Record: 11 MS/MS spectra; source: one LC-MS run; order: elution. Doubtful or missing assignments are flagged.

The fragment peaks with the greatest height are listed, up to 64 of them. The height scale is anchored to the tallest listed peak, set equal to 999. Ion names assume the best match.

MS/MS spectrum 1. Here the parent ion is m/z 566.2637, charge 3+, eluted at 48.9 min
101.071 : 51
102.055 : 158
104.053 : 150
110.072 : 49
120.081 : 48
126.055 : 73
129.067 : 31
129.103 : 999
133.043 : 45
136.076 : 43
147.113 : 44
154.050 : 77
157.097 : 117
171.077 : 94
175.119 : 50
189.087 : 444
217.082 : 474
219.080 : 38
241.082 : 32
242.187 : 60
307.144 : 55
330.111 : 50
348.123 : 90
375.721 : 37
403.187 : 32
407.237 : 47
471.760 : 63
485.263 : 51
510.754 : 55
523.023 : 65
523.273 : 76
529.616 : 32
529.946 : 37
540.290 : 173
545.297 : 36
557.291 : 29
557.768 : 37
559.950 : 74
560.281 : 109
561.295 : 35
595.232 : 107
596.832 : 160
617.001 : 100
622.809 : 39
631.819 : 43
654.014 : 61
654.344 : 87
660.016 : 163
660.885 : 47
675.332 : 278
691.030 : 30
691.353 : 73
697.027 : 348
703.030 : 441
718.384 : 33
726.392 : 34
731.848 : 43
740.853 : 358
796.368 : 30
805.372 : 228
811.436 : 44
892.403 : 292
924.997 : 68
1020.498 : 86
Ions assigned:
147.113,y1
307.144,y2
595.232,y4
1020.498,y8
510.754,y8^2+
631.819,y10^2+
675.332,y11^2+
740.853,y12^2+
217.082,b2
348.123,b3
805.372,b7
892.403,b8
129.103,y1-18
622.809,y10-18^2+
731.848,y12-18^2+
796.368,y13-18^2+
330.111,b3-18
189.087,a2
101.071,imm Q
102.055,imm E
104.053,imm M
133.043,imm C(cam)
Assignment: SEMSELKSPIC(cam)QC(cam)K
Confidence: very high, 99%
Competing matches: none
Modifications: carbamidomethylation on C11 and carbamidomethylation on C13
Bond coverage: 9 of 13

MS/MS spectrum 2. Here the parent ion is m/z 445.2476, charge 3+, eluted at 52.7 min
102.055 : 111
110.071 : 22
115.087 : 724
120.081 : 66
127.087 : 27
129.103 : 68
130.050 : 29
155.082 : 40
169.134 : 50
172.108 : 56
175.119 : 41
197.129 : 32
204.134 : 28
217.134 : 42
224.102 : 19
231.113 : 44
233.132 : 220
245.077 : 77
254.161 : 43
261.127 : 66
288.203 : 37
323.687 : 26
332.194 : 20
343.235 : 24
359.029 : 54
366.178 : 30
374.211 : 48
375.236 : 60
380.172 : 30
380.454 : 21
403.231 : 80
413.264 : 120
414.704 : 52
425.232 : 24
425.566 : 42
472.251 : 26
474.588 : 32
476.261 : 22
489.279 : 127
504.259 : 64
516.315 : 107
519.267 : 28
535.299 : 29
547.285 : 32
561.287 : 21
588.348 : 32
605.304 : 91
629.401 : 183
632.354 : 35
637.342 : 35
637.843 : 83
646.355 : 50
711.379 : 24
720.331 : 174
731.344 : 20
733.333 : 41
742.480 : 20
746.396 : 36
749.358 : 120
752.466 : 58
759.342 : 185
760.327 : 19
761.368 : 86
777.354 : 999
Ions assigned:
175.119,y1
288.203,y2
375.236,y3
489.279,y4
588.348,y5
519.267,b5
632.354,b6
746.396,b7
472.251,y4-17
110.071,imm H
Assignment: NPHIGINVNSIR
Confidence: high, 90%
Competing matches: none
Modifications: none
Bond coverage: 7 of 11

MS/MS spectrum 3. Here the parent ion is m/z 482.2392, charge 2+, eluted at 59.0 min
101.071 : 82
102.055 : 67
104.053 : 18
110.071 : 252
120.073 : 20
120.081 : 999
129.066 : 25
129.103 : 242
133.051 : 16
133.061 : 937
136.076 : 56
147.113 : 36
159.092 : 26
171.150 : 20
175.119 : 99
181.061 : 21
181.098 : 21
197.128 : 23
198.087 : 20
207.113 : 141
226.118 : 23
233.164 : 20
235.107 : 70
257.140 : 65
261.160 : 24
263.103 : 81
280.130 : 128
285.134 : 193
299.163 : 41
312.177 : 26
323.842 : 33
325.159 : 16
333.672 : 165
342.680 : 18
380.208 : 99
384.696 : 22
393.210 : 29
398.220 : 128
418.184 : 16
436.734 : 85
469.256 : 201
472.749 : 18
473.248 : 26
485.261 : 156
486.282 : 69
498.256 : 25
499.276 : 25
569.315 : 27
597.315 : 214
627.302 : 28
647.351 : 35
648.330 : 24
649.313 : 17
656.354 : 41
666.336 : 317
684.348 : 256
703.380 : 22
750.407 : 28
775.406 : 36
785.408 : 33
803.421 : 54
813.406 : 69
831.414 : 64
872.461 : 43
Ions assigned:
133.061,y1
280.130,y2
285.134,b2
398.220,b3
469.256,b4
597.315,b5
299.163,b5^2+
684.348,b6
342.680,b6^2+
831.414,b7
263.103,y2-17
380.208,b3-18
666.336,b6-18
333.672,b6-18^2+
813.406,b7-18
257.140,a2
656.354,a6
803.421,a7
207.113,internal SF-28
233.164,internal FL-28
235.107,internal SF
261.160,internal FL
101.071,imm Q
110.071,imm H
120.081,imm F
Assignment: HFLAQSFN
Confidence: very high, 99%
Competing matches: none
Modifications: none
Bond coverage: 6 of 7

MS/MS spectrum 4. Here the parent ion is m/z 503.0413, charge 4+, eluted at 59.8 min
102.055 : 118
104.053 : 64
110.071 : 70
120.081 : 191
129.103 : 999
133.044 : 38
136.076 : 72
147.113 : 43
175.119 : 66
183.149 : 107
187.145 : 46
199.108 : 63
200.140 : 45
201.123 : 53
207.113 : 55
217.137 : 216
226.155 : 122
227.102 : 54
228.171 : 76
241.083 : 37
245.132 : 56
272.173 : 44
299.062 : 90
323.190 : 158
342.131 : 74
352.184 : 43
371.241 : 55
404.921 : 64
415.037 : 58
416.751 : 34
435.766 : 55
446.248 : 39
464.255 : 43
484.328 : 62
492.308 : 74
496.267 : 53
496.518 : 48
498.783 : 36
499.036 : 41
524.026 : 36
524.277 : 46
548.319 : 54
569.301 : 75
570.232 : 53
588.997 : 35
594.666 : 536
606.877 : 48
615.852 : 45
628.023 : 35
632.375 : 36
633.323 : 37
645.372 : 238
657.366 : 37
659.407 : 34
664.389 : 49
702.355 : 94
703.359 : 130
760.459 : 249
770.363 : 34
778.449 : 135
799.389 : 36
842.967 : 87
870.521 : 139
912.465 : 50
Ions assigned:
175.119,y1
272.173,y2
548.319,y4
645.372,y5
323.190,y5^2+
870.521,y7
435.766,y7^2+
492.308,y8^2+
606.877,y10^2+
404.921,y10^3+
664.389,y11^2+
778.449,y13^2+
842.967,y14^2+
594.666,y15^3+
446.248,y15^4+
228.171,b2
498.783,precursor-17^4+
342.131,internal PED
102.055,imm E
136.076,imm Y
499.036,precursor-17^4+ isotope
Assignment: KVPEDLDSK(me)LPKPYLPR
Confidence: high, 85%
Competing matches: something unlisted (very low, 15%)
Modifications: methylation on K9
Bond coverage: 11 of 16

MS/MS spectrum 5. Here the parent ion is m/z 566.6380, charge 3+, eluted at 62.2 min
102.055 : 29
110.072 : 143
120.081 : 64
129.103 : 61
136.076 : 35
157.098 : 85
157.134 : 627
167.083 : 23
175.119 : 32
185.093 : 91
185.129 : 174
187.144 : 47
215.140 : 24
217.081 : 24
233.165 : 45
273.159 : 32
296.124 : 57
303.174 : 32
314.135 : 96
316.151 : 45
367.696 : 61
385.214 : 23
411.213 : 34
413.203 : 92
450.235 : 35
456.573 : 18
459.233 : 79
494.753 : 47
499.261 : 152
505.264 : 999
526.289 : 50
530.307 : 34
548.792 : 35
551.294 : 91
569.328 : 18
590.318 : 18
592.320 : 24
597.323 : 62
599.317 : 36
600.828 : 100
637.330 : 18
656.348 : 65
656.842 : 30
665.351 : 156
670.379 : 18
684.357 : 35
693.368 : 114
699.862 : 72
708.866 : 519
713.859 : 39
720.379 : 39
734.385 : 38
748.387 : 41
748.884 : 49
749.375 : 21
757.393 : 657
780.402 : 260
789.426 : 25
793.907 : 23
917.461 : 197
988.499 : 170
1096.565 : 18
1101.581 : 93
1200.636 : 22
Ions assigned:
530.307,y4
693.368,y5
780.402,y6
917.461,y7
459.233,y7^2+
988.499,y8
494.753,y8^2+
1101.581,y9
551.294,y9^2+
600.828,y10^2+
665.351,y11^2+
708.866,y12^2+
757.393,y13^2+
505.264,y13^3+
185.129,b2
597.323,b6
592.320,y10-17^2+
656.348,y11-18^2+
656.842,y11-17^2+
699.862,y12-18^2+
748.387,y13-18^2+
748.884,y13-17^2+
157.134,a2
569.328,a6
157.098,internal PS-28
167.083,internal PS-18
185.093,internal PS
217.081,internal SE
296.124,internal PSE-18
314.135,internal PSE
316.151,internal SEV
413.203,internal PSEV
526.289,internal PSEVL
102.055,imm E
110.072,imm H
136.076,imm Y
Assignment: AIPSEVLAHSYNLRQ
Confidence: very high, 99%
Competing matches: none
Modifications: none
Bond coverage: 10 of 14

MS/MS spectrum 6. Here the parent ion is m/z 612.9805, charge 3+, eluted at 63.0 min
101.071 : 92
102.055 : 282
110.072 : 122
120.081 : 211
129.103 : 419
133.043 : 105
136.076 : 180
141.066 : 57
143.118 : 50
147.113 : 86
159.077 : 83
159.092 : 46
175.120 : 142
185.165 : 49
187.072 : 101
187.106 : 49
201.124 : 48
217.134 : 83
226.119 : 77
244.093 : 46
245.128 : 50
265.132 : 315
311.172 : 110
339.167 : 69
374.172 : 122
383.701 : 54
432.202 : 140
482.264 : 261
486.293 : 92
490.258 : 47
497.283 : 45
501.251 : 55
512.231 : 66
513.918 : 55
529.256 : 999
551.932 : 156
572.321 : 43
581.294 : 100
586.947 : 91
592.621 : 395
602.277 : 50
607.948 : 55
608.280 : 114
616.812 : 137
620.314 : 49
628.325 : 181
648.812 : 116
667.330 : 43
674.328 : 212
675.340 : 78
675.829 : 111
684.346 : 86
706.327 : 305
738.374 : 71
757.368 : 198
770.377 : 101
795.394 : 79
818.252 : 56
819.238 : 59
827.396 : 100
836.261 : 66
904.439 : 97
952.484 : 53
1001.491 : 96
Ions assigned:
147.113,y1
486.293,y4
952.484,y8
620.314,y10^2+
684.346,y11^2+
187.072,b2
244.093,b3
129.103,y1-18
675.340,y11-18^2+
675.829,y11-17^2+
339.167,b4-18
581.294,b6-17
102.055,a1
159.077,a2
101.071,imm Q
110.072,imm H
159.092,imm W
Assignment: EGGLIQTWNSQHPELK
Confidence: high, 90%
Competing matches: none
Modifications: none
Bond coverage: 7 of 15

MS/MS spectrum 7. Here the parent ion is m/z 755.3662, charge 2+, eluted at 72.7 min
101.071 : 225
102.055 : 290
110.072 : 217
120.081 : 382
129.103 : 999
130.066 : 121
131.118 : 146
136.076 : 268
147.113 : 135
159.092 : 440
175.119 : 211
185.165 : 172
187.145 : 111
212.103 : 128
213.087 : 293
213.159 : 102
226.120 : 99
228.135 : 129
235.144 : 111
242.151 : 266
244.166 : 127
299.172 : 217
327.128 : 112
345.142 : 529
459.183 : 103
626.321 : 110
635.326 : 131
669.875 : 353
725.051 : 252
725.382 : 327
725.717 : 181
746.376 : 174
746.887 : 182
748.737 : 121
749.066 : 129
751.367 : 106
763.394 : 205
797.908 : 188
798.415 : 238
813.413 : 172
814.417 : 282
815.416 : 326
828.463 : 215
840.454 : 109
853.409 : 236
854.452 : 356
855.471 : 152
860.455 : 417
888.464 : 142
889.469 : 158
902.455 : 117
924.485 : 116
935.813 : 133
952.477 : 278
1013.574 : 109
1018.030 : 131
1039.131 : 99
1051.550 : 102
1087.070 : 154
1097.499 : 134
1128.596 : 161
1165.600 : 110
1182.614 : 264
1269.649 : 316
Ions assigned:
345.142,y3
459.183,y4
853.409,b8
952.477,b9
1051.550,b10
1165.600,b11
327.128,y3-18
924.485,a9
136.076,imm Y
Assignment: VPAGTTYYVVNPDN
Confidence: moderate, 75%
Competing matches: something unlisted (very low, 25%)

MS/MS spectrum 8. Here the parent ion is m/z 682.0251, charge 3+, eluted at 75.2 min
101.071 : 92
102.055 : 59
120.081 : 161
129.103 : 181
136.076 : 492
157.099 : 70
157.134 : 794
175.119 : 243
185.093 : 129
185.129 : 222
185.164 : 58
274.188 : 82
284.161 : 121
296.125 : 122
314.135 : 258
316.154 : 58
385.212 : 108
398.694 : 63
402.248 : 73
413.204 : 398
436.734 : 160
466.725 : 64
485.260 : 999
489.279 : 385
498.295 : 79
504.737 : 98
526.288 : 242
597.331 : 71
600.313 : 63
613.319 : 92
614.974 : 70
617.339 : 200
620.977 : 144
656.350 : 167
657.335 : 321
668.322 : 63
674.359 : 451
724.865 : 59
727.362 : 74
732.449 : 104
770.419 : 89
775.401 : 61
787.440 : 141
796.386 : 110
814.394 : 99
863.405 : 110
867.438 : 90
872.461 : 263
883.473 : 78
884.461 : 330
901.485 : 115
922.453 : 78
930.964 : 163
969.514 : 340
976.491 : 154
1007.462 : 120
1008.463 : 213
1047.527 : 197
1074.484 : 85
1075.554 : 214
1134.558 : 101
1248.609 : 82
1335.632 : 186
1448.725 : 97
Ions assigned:
175.119,y1
274.188,y2
402.248,y3
489.279,y4
617.339,y5
674.359,y6
787.440,y7
901.485,y8
185.129,b2
597.331,b6
600.313,y5-17
656.350,y6-18
657.335,y6-17
770.419,y7-17
883.473,y8-18
884.461,y8-17
1047.527,y9-17
1134.558,y10-17
1248.609,y11-17
157.134,a2
157.099,internal PS-28
185.093,internal PS
296.125,internal PSE-18
314.135,internal PSE
316.154,internal SEV
413.204,internal PSEV
526.288,internal PSEVL
101.071,imm Q
102.055,imm E
136.076,imm Y
Assignment: AIPSEVLS(-h2o)NSYNLGQSQVR
Confidence: low, 45%
Competing matches: AIPS(-h2o)EVLSNSYNLGQSQVR (very low, 20%); AIPSEVLSNS(-h2o)YNLGQSQVR (very low, 10%); AIPSE(-h2o)VLSNSYNLGQSQVR (very low, 10%); something unlisted (very low, 15%)
The fragments leave the site open.

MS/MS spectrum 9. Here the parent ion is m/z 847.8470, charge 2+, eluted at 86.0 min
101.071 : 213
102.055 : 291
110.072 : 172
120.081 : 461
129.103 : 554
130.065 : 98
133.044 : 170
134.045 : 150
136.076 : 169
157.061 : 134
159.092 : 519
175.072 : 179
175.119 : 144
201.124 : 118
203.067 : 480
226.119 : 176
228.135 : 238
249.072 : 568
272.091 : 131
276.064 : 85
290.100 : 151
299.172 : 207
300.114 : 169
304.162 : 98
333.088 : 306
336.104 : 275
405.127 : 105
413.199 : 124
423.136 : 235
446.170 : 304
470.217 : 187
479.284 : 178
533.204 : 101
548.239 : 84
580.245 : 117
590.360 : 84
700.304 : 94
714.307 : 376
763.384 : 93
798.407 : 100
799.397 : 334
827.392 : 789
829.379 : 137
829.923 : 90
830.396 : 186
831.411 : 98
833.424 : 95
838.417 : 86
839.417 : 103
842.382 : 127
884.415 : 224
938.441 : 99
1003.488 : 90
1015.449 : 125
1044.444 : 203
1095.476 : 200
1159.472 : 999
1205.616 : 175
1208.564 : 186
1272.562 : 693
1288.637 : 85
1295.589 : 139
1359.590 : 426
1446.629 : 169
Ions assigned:
134.045,y1
249.072,y2
336.104,y3
423.136,y4
300.114,b2
413.199,b3
470.217,b4
714.307,b6
827.392,b7
884.415,b8
1044.444,b9
1159.472,b10
580.245,b10^2+
1272.562,b11
1359.590,b12
1446.629,b13
405.127,y4-18
1095.476,b10-64
1208.564,b11-64
1295.589,b12-64
799.397,a7
157.061,internal SS-18
175.072,internal SS
201.124,internal LS
203.067,internal SD
272.091,internal SSD-18
276.064,internal C(cam)D
290.100,internal SSD
333.088,internal GC(cam)D
446.170,internal IGC(cam)D
133.044,imm C(cam)
Assignment: C(pyrocam)RLGPM(ox)IGC(cam)DLSSDD
Confidence: moderate, 65%
Competing matches: C(pyrocam)RLGP(ox)MIGC(cam)DLSSDD (very low, 10%); something unlisted (very low, 25%)
The fragments leave the site open.

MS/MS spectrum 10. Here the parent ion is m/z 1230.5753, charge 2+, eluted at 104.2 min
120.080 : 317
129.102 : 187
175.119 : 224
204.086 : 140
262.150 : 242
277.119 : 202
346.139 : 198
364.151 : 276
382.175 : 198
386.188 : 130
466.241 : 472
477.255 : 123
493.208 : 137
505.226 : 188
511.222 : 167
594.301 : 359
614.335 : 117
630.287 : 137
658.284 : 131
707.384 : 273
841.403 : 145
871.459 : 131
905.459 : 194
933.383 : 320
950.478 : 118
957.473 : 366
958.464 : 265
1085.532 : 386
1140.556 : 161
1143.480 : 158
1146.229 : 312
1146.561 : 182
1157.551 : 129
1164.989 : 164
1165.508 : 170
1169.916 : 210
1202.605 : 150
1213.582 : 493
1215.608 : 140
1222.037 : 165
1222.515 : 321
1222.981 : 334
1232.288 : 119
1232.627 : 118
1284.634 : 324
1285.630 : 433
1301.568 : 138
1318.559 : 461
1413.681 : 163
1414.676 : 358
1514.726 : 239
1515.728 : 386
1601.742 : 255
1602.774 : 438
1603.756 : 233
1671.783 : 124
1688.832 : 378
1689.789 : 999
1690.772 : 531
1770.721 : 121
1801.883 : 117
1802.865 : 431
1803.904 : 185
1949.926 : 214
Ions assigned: none made
Assignment: no reliable match

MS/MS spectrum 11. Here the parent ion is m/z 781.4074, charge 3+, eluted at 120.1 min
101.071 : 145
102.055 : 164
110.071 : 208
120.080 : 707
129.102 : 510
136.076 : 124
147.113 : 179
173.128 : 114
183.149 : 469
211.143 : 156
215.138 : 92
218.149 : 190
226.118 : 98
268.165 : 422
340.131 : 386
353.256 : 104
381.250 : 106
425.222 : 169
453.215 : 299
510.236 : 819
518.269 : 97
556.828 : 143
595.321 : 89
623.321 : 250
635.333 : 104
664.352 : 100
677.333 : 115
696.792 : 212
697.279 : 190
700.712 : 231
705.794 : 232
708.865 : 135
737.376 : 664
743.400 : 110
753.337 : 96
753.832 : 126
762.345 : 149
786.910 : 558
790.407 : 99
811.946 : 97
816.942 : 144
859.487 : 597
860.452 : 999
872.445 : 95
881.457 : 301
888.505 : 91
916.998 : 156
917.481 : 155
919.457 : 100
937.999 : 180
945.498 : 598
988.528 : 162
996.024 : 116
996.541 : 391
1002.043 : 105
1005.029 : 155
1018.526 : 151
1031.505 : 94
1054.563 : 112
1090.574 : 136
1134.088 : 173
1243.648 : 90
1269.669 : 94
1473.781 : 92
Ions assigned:
147.113,y1
218.149,y2
859.487,y9
996.541,y10
1269.669,y12
635.333,y12^2+
708.865,y13^2+
737.376,y14^2+
786.910,y15^2+
860.452,y16^2+
916.998,y17^2+
945.498,y18^2+
1002.043,y19^2+
700.712,y20^3+
340.131,b3
453.215,b4
510.236,b5
623.321,b6
129.102,y1-18
425.222,a4
183.149,internal PI-28
211.143,internal PI
268.165,internal PIG
381.250,internal PIGL
110.071,imm H
120.080,imm F
Assignment: C(pyrocam)VPIGLFVGFC(cam)IHPTGLSSVAK
Confidence: moderate, 70%
Competing matches: something unlisted (very low, 30%)

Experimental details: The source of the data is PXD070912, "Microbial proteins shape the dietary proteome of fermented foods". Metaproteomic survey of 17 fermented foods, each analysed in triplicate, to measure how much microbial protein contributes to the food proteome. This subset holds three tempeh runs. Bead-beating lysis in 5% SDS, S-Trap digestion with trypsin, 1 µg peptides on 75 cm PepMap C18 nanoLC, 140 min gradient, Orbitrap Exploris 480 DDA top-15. Experimental condition: material: tempeh; extract: SDS lysate, S-Trap tryptic peptides. Cleaved with trypsin. Run on Orbitrap Exploris 480, fragmented with HCD.